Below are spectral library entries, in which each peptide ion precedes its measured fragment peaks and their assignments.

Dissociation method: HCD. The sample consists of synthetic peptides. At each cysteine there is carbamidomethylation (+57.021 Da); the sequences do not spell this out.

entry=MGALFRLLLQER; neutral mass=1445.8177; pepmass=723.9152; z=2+
(112.0869 129) immonium R-17,(116.0708 65),(120.0809 108) immonium F,(129.1023 117),(130.0651 71),(158.0925 169) y1-17,
(159.0914 66),(175.1188 918) y1,(187.0864 105),(189.0690 483) b2,(230.1303 106),(242.1493 150) internal LQ,
(258.1264 106),(259.1263 94),(260.1058 999) b3,(269.1234 110),(287.1349 97) y2-17,(304.1602 97) y2,
(327.1425 84),(345.1954 191) a4,(346.1575 72),(373.1920 114) b4,(397.1817 75),(398.1676 82),
(400.2320 117),(415.1904 79) y3-17,(416.2976 67),(417.3036 67),(432.2208 143) y3,(528.2807 96) y4-17,
(545.3047 294) y4,(641.3668 82) y5-17,(644.4135 71),(645.4108 108),(658.3884 441) y5,(676.3580 171) b6,
(714.9113 133) precursor-18(2+),(715.4047 337) precursor-17(2+),(754.4622 70),(760.4357 85),(761.4446 151) a7,(771.4734 664) y6,
(789.4421 140) b7,(873.5245 109),(874.5274 300) a8,(885.5278 76),(902.5246 294) b8,(910.5476 398) y7-17,
(986.6036 70),(987.6127 291) a9,(1014.6149 119),(1015.6095 338) b9,(1032.6218 86),(1057.6138 584) y8-17,
(1115.6711 84) a10,(1143.6719 200) b10,(1170.6958 229) y9-17,(1187.7291 109) y9,(1188.7302 175),(1244.7166 354) a11,
(1255.7341 65),(1272.7120 282) b11,(1290.7222 173),(1298.7560 194) y11-17
$$$$
Confidence: almost certain, 99%

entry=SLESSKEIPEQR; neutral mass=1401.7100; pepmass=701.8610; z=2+
(129.1022 159),(173.1284 499) a2,(175.1189 94) y1,(198.1235 15) internal SK-18,(199.0713 29) internal ES-18,(201.1232 371) b2,
(216.1339 76) internal SK,(217.0816 29) internal ES,(243.1332 34) internal LE,(268.0933 15),(285.1589 18),(286.1031 28),
(286.1496 25) y2-17,(303.1769 409) y2,(312.1551 27) b3-18,(330.1656 161) b3,(372.1766 30),(396.1882 17),
(399.1849 40) b4-18,(414.1980 40),(417.1972 52) b4,(432.2122 82),(450.2512 72) y7(2+),(458.2687 15),
(468.2054 30),(486.2191 54) b5-18,(493.7669 65) y8(2+),(504.2294 27) b5,(512.2464 92) y4-17,(527.2769 15),
(528.2768 28) y9-18(2+),(529.2723 999) y4,(537.2827 211) y9(2+),(543.2397 35),(545.2915 48),(561.2485 21),
(583.7919 16),(592.7985 129) y10-18(2+),(601.8035 265) y10(2+),(632.3239 40) b6,(642.3563 400) y5,(656.3264 38),
(658.3449 65) y11(2+),(674.3360 54),(683.8549 26),(684.3551 32),(692.8569 168) precursor-18(2+),(725.3468 16),
(733.3694 15) a7,(743.3561 91) b7-18,(753.3884 41) y6-18,(761.3666 212) b7,(771.3987 558) y6,(846.4601 28) a8,
(856.4394 31) b8-18,(874.4514 183) b8,(899.4936 260) y7,(968.5039 15),(986.5252 236) y8,(1055.5479 24) y9-18,
(1073.5573 318) y9,(1100.5491 48) b10,(1184.5898 31) y10-18,(1202.5996 197) y10
$$$$
Confidence: almost certain, 99%